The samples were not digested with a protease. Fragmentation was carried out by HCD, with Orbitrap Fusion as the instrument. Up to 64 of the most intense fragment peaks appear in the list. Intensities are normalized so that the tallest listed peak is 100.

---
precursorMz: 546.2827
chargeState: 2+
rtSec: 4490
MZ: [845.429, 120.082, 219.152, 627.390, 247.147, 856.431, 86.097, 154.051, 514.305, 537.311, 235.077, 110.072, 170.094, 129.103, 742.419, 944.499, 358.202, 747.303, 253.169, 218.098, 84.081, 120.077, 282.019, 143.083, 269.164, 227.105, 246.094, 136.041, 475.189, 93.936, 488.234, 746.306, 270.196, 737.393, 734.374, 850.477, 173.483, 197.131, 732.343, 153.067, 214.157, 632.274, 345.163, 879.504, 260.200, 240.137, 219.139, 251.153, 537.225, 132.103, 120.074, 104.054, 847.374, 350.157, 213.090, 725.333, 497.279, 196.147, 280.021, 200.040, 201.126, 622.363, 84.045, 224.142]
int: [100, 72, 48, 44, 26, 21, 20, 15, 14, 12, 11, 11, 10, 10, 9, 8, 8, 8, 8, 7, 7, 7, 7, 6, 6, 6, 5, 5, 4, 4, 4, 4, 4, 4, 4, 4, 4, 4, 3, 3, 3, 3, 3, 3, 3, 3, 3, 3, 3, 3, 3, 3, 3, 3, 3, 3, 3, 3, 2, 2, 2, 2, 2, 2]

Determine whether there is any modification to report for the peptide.
No, none to report.

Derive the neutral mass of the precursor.
The expression (m/z − 1.00728) × 2 evaluates to 1090.551 Da.

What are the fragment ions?
y7+ 845.429; imm. F 120.082; a2+ 219.152; y5+ 627.390; b2+ 247.147; imm. L/I 86.097; y4+ 514.305; y6+ 742.419; y8+ 944.499; y3+ 358.202; int PE 227.105; int CDIR 488.234; int IR 270.196; b6+ 734.374; y1+ 132.103; b3+ 350.157; y4-NH3+ 497.279; imm. E-H2O 84.045

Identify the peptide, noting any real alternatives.
FVCDIRPEI, very high, 99%

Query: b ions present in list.
b2, b3 and b6.